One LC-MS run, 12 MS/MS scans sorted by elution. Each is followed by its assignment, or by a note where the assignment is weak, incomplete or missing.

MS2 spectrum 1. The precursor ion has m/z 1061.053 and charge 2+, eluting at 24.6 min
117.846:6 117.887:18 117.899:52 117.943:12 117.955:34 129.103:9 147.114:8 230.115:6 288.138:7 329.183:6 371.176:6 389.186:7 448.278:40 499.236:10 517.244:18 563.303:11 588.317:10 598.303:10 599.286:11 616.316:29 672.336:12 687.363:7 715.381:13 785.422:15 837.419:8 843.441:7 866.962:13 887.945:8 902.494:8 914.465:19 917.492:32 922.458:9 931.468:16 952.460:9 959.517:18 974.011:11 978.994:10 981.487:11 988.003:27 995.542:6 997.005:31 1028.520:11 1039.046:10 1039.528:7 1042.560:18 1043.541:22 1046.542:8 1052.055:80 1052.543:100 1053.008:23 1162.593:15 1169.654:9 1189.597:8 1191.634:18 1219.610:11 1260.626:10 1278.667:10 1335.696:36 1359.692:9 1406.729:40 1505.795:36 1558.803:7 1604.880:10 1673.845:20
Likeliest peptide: unknown

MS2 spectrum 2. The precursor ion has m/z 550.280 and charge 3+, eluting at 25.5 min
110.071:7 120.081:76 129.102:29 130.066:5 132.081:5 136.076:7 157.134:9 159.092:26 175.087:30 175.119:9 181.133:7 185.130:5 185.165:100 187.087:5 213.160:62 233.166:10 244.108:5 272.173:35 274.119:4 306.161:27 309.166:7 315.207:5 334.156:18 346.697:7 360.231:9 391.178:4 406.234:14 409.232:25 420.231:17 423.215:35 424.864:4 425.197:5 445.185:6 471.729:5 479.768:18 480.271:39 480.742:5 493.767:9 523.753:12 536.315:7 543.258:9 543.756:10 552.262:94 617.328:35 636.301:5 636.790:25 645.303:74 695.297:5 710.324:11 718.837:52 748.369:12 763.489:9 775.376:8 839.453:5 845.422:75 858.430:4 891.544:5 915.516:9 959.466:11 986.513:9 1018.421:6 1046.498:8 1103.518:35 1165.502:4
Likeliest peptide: VLFWGSNPMHAHPR (confidence 99%)
Intensity explained: 78% | Bond coverage: 13 of 13 | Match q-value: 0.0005 | Source protein: Tungsten-containing formylmethanofuran dehydrogenase 2 subunit B (fwdB, Q6LWL8) | Protein's organism: Methanococcus maripaludis
Peaks accounted for: H immonium (110.071), F immonium (120.081), W immonium (159.092), y1 (175.119), a2 (185.165), b2 (213.160), int(WG) (244.108), y2 (272.173), int(FW-CO) (306.161), y5 2+ (309.166), int(FW) (334.156), b3 (360.231), int(FWG) (391.178), y3 (409.232), y7 2+ (423.215), int(WGSN) (445.185), y4 (480.271), y9 2+ (523.753), y10-H2O 2+ (543.258), y10-H2O 2+ isotope (543.756), y10 2+ (552.262), y5 (617.328), y11-H2O 2+ (636.301), y11-NH3 2+ (636.790), y11 2+ (645.303), y12-NH3 2+ (710.324), y12 2+ (718.837), y6 (748.369), y13 2+ (775.376), y7 (845.422), y8 (959.466), y9 (1046.498), y10 (1103.518)

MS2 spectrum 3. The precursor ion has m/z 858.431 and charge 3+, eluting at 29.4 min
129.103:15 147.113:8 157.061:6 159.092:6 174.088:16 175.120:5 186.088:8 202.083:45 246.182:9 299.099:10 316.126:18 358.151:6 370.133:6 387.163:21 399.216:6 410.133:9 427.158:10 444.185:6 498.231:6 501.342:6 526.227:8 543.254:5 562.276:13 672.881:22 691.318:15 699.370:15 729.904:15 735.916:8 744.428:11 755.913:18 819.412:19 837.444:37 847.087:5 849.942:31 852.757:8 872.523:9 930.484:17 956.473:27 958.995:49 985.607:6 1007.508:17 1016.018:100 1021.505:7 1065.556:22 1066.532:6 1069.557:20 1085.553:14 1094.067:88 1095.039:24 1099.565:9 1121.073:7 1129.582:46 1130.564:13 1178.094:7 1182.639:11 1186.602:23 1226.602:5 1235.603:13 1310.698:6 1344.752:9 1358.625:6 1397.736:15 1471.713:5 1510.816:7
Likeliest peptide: NSNAGVNGWYLSQILHKEYHSR (confidence 50%) / NSNAGVNGWYLSQLLHKEYHSR (confidence 50%)
Peaks accounted for for the first candidate: W immonium (159.092), a2 (174.088), y1 (175.120), int(NA) (186.088), b2 (202.083), b3-NH3 (299.099), b3 (316.126), int(NGW) (358.151), b4-NH3 (370.133), b4 (387.163), y3 (399.216), b5-NH3 (427.158), b5 (444.185), b6-NH3 (526.227), b6 (543.254), y4 (562.276), y5 (691.318), y11 2+ (699.370), y12 2+ (755.913), y6 (819.412), y13 2+ (837.444), parent-NH3 3+ (852.757), y14 2+ (930.484), y7 (956.473), y15 2+ (958.995), y16-NH3 2+ (1007.508), y16 2+ (1016.018), y17 2+ (1065.556), y8 (1069.557), y18-NH3 2+ (1085.553), y18 2+ (1094.067), y19-NH3 2+ (1121.073), y19 2+ (1129.582), y20-NH3 2+ (1178.094), y9 (1182.639), y20 2+ (1186.602), y10 (1310.698), y11 (1397.736), y12 (1510.816)

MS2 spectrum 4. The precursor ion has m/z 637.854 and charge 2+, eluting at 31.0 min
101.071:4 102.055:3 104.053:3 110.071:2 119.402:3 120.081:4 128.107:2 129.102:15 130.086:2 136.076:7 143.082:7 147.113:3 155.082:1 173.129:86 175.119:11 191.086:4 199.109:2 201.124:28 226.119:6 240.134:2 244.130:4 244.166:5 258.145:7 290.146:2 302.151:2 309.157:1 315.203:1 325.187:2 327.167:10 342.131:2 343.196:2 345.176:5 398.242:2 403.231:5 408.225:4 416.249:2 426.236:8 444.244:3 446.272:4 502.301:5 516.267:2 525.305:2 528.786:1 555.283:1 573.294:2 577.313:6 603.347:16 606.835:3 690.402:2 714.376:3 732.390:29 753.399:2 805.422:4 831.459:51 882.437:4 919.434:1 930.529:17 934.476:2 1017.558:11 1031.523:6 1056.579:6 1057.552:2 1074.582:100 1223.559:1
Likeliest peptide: TVGSVVETVIDR (confidence 99%)
Intensity explained: 78% | Bond coverage: 10 of 11 | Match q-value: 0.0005 | Source protein: Methyl-coenzyme M reductase subunit beta (mcrB, Q6LWZ9) | Protein's organism: Methanococcus maripaludis
Peaks accounted for: E immonium (102.055), a2 (173.129), y1 (175.119), b2 (201.124), int(VGS-H2O) (226.119), b3-H2O (240.134), int(VGS) (244.130), b3 (258.145), y2 (290.146), b4-H2O (327.167), int(VGSV) (343.196), b4 (345.176), y3 (403.231), a5 (416.249), b5-H2O (426.236), b5 (444.244), y4 (502.301), b6-H2O (525.305), y10-H2O 2+ (528.786), y5 (603.347), y6-H2O (714.376), y6 (732.390), y7 (831.459), y8 (930.529), y9 (1017.558), y10-H2O (1056.579), y10-NH3 (1057.552), y10 (1074.582)

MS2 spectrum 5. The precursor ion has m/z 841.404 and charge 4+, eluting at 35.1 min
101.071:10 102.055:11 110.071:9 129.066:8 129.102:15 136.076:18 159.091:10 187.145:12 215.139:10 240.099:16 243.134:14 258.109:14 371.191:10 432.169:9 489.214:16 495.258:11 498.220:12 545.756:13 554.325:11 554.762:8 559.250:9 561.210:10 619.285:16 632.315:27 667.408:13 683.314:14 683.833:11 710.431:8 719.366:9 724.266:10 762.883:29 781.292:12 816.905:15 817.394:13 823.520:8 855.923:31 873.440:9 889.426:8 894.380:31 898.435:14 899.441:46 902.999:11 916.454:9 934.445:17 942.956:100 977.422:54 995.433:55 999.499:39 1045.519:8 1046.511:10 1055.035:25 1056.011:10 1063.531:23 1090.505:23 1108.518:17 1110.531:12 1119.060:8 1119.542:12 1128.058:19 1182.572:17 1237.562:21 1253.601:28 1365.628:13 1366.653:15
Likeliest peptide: YMHEYGLTIEQLSSWSAIAHENAVHNKYA (confidence 99%)
Intensity explained: 80% | Bond coverage: 19 of 28 | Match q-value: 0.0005 | Source protein: Acetyl-CoA C-acetyltransferase (MMP1212, Q6LXY2) | Protein's organism: Methanococcus maripaludis
Peaks accounted for: Q immonium (101.071), E immonium (102.055), H immonium (110.071), Y immonium (136.076), W immonium (159.091), int(LT-CO) (187.145), int(LT) (215.139), int(EQ-H2O) (240.099), int(IE) (243.134), int(EQ) (258.109), int(IEQ) (371.191), b3 (432.169), b8-H2O 2+ (489.214), y4 (495.258), b8 2+ (498.220), b9-H2O 2+ (545.756), b9 2+ (554.762), b4 (561.210), b10 2+ (619.285), y5 (632.315), b11 2+ (683.314), y13 2+ (719.366), y14 2+ (762.883), b6 (781.292), y15 2+ (855.923), b7 (894.380), y16 2+ (899.441), y8 (916.454), y17-NH3 2+ (934.445), y17 2+ (942.956), b8-H2O (977.422), b8 (995.433), y18 2+ (999.499), y9 (1045.519), b18-H2O 2+ (1046.511), y19 2+ (1063.531), b9-H2O (1090.505), b9 (1108.518), y20-H2O 2+ (1119.060), y20-NH3 2+ (1119.542), y20 2+ (1128.058), y10 (1182.572), b10 (1237.562), y11 (1253.601), b11 (1365.628)

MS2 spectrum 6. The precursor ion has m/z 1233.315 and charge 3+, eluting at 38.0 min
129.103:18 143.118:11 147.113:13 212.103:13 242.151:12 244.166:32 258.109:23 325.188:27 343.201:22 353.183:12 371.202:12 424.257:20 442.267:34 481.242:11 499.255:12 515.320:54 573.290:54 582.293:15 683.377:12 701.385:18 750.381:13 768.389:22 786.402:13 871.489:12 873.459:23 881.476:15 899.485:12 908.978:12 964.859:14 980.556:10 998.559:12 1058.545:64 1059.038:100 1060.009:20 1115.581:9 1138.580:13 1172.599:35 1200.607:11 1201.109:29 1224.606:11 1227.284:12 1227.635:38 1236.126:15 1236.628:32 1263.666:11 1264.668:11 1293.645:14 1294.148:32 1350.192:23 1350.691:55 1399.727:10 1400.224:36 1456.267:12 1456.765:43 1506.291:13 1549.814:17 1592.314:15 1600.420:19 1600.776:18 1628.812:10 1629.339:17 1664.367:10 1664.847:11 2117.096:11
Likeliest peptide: EAGIQTSVLVLDAGGGIPSDAPQGSLGSTFGLKPEEAK selected as M+1 (confidence 90%)
Intensity explained: 65% | Bond coverage: 16 of 37 | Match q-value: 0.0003 | Source protein: Methyl-coenzyme M reductase operon protein C (mcrC, Q6LWZ7) | Protein's organism: Methanococcus maripaludis
Peaks accounted for: y1-H2O (129.103), y1 (147.113), int(AGI) (242.151), b3 (258.109), int(GGIP) (325.188), int(IQT) (343.201), b4-H2O (353.183), b5-H2O (481.242), b5 (499.255), y5 (573.290), b6-H2O (582.293), y6-H2O (683.377), y6 (701.385), b8-H2O (768.389), b8 (786.402), y8 (871.489), y17 2+ (873.459), b9-H2O (881.476), b9 (899.485), y18 2+ (908.978), b10-H2O (980.556), b10 (998.559), y21 2+ (1058.545), y21 2+ isotope (1059.038), y25 2+ (1200.607), y25 2+ isotope (1201.109), parent-NH3 3+ (1227.284), y26 2+ (1236.126), y26 2+ isotope (1236.628), y12 (1263.666), y12 isotope (1264.668), y27 2+ (1293.645), y27 2+ isotope (1294.148), y28 2+ (1350.192), y28 2+ isotope (1350.691), y29 2+ (1399.727), y29 2+ isotope (1400.224), y30 2+ (1456.267), y30 2+ isotope (1456.765)

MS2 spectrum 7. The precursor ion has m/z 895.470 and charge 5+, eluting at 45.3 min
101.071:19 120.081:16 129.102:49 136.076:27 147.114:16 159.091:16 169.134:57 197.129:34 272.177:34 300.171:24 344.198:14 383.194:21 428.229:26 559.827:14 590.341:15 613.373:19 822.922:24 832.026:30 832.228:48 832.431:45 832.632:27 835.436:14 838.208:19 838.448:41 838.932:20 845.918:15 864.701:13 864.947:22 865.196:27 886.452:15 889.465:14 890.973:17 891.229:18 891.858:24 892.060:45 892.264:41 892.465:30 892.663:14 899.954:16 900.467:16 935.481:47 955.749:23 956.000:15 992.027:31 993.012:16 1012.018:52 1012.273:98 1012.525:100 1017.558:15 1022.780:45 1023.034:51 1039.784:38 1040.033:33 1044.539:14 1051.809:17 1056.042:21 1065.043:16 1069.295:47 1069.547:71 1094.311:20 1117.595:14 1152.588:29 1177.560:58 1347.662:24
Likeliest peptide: WLQPEHLIPAHGDFNLTSAYAKLAEEEGFRLGEDVHLLR selected as M+1 (confidence 55%)
Peaks accounted for: Q immonium (101.071), F immonium (120.081), Y immonium (136.076), W immonium (159.091), a2 (272.177), b2 (300.171), b3 (428.229), y14 2+ (835.436), b7-H2O (886.452), parent-NH3 5+ (891.858), parent-NH3 5+ isotope (892.060), parent-NH3 5+ 2nd isotope (892.264), parent-NH3 5+ 3rd isotope (892.465), y15 2+ (899.954), y16 2+ (935.481), y17 2+ (992.027), b8 (1017.558), y31 3+ (1152.588)

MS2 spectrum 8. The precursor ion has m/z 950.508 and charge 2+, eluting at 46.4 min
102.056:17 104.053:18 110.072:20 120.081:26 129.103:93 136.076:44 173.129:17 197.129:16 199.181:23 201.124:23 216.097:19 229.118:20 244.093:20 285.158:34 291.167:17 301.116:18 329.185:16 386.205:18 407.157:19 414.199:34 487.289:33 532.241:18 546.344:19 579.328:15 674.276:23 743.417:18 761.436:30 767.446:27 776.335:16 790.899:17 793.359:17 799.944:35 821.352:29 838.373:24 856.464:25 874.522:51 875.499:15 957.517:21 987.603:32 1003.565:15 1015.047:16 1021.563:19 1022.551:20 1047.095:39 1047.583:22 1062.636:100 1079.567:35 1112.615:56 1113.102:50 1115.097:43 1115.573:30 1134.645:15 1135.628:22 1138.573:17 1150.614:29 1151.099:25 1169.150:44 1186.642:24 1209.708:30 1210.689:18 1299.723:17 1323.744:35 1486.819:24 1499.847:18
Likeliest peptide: LGNEYNFPVVHLSQLLG (confidence 90%)
Intensity explained: 36% | Bond coverage: 7 of 16 | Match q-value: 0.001 | Source protein: H(2)/formate:CoB-CoM heterodisulfide,ferredoxin reductase subunit B2 (hdrB2, Q6LYD8) | Protein's organism: Methanococcus maripaludis
Peaks accounted for: E immonium (102.056), H immonium (110.072), F immonium (120.081), Y immonium (136.076), b3 (285.158), int(GNE) (301.116), int(LSQ) (329.185), a4 (386.205), int(NEY) (407.157), b4 (414.199), int(PVVHL) (546.344), b6-NH3 (674.276), y7 (767.446), b14-H2O 2+ (790.899), b7-NH3 (821.352), b7 (838.373), b15 2+ (856.464), y10 (1062.636), b10-H2O (1115.573), y11 (1209.708), y12 (1323.744), y13 (1486.819)

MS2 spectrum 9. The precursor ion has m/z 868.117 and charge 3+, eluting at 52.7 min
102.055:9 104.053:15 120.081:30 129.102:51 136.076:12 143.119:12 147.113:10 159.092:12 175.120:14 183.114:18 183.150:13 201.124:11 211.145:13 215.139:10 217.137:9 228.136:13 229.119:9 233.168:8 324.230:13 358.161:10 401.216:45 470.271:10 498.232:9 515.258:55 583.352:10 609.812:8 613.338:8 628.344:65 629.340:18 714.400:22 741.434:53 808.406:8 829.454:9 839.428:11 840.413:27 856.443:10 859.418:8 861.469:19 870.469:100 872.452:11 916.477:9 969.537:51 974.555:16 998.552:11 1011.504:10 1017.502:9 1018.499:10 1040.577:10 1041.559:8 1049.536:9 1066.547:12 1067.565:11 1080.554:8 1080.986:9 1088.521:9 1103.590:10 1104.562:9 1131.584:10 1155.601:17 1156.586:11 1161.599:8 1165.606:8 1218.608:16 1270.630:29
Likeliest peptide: LNKNLMFLEDIDDAVEILNPER selected as M+1 (confidence 99%)
Intensity explained: 60% | Bond coverage: 18 of 21 | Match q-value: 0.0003 | Source protein: Conserved hypothetical Archael protein (MMP0010, Q6M1A6) | Protein's organism: Methanococcus maripaludis
Peaks accounted for: E immonium (102.055), M immonium (104.053), F immonium (120.081), y1 (175.120), int(DI-CO) (201.124), b2 (228.136), int(DI) (229.119), int(LED) (358.161), y3 (401.216), b4 (470.271), y4-NH3 (498.232), y4 (515.258), b5 (583.352), b10 2+ (609.812), y5 (628.344), b6 (714.400), y6 (741.434), b7 (861.469), y7 (870.469), y8 (969.537), b8 (974.555), y9 (1040.577), y18 2+ (1066.547), b9 (1103.590), y10 (1155.601), b10 (1218.608), y11 (1270.630)

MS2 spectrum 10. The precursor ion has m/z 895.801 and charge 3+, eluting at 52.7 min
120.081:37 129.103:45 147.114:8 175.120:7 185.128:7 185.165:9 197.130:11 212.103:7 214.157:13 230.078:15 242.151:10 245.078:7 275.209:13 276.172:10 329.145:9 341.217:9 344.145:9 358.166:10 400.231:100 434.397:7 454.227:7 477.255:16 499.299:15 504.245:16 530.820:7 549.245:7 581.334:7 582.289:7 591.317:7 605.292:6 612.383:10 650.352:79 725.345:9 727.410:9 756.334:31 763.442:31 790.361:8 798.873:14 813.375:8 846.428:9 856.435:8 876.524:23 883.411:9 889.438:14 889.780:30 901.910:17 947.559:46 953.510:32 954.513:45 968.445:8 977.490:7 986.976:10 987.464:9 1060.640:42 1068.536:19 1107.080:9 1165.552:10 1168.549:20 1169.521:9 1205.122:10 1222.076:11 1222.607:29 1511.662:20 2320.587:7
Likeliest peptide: FKDTVDFDEALDDIIAILPYDKK selected as M+1 (confidence 99%)
Intensity explained: 44% | Bond coverage: 12 of 22 | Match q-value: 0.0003 | Source protein: Conserved hypothetical archaeal protein (MMP1721, Q6LWI8) | Protein's organism: Methanococcus maripaludis
Peaks accounted for: F immonium (120.081), y1-H2O (129.103), y1 (147.114), y2 (275.209), b2 (276.172), int(LDD) (344.145), int(PYDK) (504.245), y9 2+ (530.820), b9 2+ (549.245), b5 (591.317), y5 (650.352), b13 2+ (756.334), y6 (763.442), y7 (876.524), parent-NH3 3+ (889.780), y8 (947.559), b8 (968.445), y9 (1060.640), y21 2+ (1205.122), b13 (1511.662)

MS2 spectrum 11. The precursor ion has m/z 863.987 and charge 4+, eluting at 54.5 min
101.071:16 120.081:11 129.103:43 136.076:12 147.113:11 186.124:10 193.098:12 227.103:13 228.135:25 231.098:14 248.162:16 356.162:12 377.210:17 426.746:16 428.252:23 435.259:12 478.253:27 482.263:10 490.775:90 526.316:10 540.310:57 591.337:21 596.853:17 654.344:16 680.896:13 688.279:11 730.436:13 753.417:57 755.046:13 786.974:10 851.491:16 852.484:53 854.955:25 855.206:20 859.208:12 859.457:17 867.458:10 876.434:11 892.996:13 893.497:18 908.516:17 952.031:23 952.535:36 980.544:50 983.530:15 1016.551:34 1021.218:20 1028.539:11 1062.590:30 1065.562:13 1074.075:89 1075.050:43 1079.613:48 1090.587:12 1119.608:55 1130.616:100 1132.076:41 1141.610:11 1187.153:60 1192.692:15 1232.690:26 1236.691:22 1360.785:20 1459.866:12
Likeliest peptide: LGKEPEVVQVILDESNEIVKLGPNFIITETK selected as M+1 (confidence 99%)
Intensity explained: 77% | Bond coverage: 22 of 30 | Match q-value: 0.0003 | Source protein: Coenzyme F420:L-glutamate ligase (cofE, Q6LYQ1) | Protein's organism: Methanococcus maripaludis
Peaks accounted for: Q immonium (101.071), F immonium (120.081), y1-H2O (129.103), y1 (147.113), int(GK) (186.124), int(EP) (227.103), int(VQ) (228.135), int(TE) (231.098), y2 (248.162), b8 2+ (426.746), b4 (428.252), y4 (478.253), b9-NH3 2+ (482.263), b9 2+ (490.775), b10 2+ (540.310), y5 (591.337), b11 2+ (596.853), b6 (654.344), y12 2+ (680.896), y13 2+ (730.436), b7 (753.417), y14 2+ (786.974), y7 (851.491), b8 (852.484), b16-NH3 2+ (867.458), y16 2+ (908.516), y17 2+ (952.031), y17 2+ isotope (952.535), b9 (980.544), y18 2+ (1016.551), y9 (1062.590), y19-NH3 2+ (1065.562), y19 2+ (1074.075), b10 (1079.613), y10 (1119.608), y20 2+ (1130.616), y21 2+ (1187.153), b11 (1192.692), y11 (1232.690), y22 2+ (1236.691), y12 (1360.785), y13 (1459.866)

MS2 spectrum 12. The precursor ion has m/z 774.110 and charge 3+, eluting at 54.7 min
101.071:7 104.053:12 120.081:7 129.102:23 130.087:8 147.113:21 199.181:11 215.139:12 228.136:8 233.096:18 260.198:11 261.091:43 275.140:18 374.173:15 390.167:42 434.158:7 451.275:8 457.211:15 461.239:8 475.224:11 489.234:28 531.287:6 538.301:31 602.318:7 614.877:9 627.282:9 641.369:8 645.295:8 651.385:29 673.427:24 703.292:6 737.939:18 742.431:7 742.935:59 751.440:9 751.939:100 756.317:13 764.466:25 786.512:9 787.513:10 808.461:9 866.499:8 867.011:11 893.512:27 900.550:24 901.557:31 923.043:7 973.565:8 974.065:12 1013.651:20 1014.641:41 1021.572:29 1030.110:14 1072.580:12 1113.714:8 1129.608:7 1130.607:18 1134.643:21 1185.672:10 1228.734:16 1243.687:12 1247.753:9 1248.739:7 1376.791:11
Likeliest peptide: MELTIVQKEILQELISIYR selected as M+1 (confidence 99%)
Intensity explained: 36% | Bond coverage: 13 of 18 | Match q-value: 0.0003 | Source protein: CBS domain-containing protein (MMP0052, Q6M165) | Protein's organism: Methanococcus maripaludis
Peaks accounted for: Q immonium (101.071), M immonium (104.053), a2 (233.096), b2 (261.091), b3 (374.173), y3 (451.275), b4-H2O (457.211), b4 (475.224), y4 (538.301), b11-NH3 2+ (641.369), y5 (651.385), y6 (764.466), y13-NH3 2+ (808.461), y14 2+ (866.499), y7 (893.512), y15 2+ (923.043), y16 2+ (973.565), y16 2+ isotope (974.065), y8 (1021.572), y17 2+ (1030.110), b9 (1072.580), y9 (1134.643), b10 (1185.672), y10 (1247.753), y11 (1376.791)

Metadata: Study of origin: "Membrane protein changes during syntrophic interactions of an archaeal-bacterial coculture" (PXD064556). Species in the dataset: Nitratidesulfovibrio vulgaris str. Hildenborough and Methanococcus maripaludis S2. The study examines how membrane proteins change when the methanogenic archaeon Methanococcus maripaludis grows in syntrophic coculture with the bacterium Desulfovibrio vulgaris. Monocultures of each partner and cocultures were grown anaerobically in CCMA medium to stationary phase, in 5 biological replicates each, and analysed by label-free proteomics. The peptides result from digestion with trypsin. The fragmentation method was HCD, and the measurements were made on Orbitrap Exploris 480.